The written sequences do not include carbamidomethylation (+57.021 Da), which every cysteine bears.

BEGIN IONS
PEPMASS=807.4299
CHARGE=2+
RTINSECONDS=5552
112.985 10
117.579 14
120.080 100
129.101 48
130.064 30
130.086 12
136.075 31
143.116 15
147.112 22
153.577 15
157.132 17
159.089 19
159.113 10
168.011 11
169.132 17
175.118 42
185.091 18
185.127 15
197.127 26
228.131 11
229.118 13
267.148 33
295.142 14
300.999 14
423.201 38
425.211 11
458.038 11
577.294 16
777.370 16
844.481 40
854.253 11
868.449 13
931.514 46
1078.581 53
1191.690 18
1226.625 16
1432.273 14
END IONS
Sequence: FFQIFSPSGTITIR (90%)
Mods: none | Monoisotopic mass: 1612.8613 Da | Bonds covered: 6 of 13 | From protein: histidine kinase (cztS, A0A0K2G7R8) | Location: 80-93 | Taxon: Nitrospira moscoviensis | Neutral mass: 1612.845 Da
Fragment matches: 120.080 immonium F; 175.118 y(1); 185.091 int(SP); 267.148 a(2); 295.142 b(2); 423.201 b(3); 844.481 y(8); 931.514 y(9); 1078.581 y(10)

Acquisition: The sample was sourced from Nitrospira moscoviensis. Sample conditions: run type: fraction series; strain: M-1; genome: NZ_CP011801.1; material: cells; medium: NOB mineral salts medium with nitrite; setting: membrane bioreactor, steady state; extract: soluble protein fraction, high pH reversed-phase fractionated; fraction: high pH fraction 8. Peptides were produced with trypsin as the protease. Spectra were acquired on Q Exactive.